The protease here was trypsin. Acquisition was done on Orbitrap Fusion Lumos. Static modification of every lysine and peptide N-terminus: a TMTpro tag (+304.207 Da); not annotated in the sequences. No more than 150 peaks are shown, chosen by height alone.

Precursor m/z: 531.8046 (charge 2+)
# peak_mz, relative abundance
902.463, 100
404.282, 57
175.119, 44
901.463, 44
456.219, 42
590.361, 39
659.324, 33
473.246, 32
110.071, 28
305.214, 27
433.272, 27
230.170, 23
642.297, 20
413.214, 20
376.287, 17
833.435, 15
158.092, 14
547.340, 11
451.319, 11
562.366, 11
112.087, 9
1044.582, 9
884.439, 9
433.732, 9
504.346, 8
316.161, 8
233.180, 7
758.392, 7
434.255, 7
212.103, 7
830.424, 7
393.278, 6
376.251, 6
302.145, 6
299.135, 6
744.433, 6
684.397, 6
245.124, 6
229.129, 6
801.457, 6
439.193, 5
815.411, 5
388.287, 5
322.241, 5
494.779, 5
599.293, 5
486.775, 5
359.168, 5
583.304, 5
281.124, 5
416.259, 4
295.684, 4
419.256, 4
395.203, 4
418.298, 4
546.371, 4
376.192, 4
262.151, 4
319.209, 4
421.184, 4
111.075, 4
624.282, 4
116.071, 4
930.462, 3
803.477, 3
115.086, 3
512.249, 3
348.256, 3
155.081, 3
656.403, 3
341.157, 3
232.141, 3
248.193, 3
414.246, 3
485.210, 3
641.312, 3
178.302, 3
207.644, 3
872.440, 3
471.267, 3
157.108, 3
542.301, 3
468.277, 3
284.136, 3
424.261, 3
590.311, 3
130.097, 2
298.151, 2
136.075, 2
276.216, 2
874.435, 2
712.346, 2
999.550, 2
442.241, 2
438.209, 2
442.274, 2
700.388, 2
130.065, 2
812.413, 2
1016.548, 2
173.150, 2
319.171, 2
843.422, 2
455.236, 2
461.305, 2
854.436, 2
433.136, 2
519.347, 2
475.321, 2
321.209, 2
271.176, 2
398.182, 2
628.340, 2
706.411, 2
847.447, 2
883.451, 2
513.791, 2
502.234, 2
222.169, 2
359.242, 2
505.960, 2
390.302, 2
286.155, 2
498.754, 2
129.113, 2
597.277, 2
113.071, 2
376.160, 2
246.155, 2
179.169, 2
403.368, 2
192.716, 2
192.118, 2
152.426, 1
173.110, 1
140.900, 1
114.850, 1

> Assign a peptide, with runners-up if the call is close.
VWPGGSR
Certainty: 0.99

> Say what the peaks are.
ion	m/z
R-17 immonium	112.09
R immonium	129.11
y1-18	157.11
y1-17	158.09
y1	175.12
int(PGG)	212.10
y2-17	245.12
y2	262.15
int(PGGS)	299.14
y3-17	302.15
whole tag	305.21
y3	319.17
int(WPG)	341.16
y4-17	359.17
y4	376.19
a1	376.29
int(WPGG)	398.18
b1	404.28
y5-18	455.24
y5-17	456.22
y5	473.25
a2	562.37
b2	590.36
y6-18	641.31
y6-17	642.30
y6	659.32
b4	744.43
b5	801.46

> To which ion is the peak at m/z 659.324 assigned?
The peak at m/z 659.324 is assigned to y6, which represents the last 6 residues (WPGGSR), charge 1+.

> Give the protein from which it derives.
Mth938 domain-containing protein (Aamdc, Q8R0P4), residues 28 to 34.